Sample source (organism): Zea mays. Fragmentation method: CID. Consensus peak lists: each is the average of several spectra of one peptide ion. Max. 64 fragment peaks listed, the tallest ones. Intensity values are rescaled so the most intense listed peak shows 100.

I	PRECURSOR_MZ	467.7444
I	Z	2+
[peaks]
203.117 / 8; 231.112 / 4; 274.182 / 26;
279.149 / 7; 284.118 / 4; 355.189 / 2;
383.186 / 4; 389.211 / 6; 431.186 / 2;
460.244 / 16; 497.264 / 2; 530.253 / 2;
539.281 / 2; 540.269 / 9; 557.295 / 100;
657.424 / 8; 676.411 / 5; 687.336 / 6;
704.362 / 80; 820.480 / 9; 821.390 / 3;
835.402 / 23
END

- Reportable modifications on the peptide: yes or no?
  Nope.

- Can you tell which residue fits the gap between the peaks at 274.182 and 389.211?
  Peak-to-peak difference 115.029; matches aspartate (D), residue mass 115.027.

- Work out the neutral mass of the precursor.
  The neutral mass is 933.474 Da, from (m/z − 1.00728) × 2.

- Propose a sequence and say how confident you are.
  #1 VMFPADVR [secure]

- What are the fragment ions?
  - 203.12: a2
- 231.11: b2
- 274.18: y2
- 279.15: y5²⁺
- 284.12: PAD internal
- 383.19: PADV internal
- 389.21: y3
- 431.19: FPAD internal
- 460.24: y4
- 539.28: y5-H2O
- 540.27: y5-NH3
- 557.30: y5
- 687.34: y6-NH3
- 704.36: y6
- 835.40: y7

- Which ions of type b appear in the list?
  b2.

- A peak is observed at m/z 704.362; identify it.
  Identity of m/z 704.362: y6 - the last 6 residues (FPADVR), charge 1+.

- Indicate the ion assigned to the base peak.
  m/z 557.295, ion y5, the last 5 residues (PADVR), charge 1+.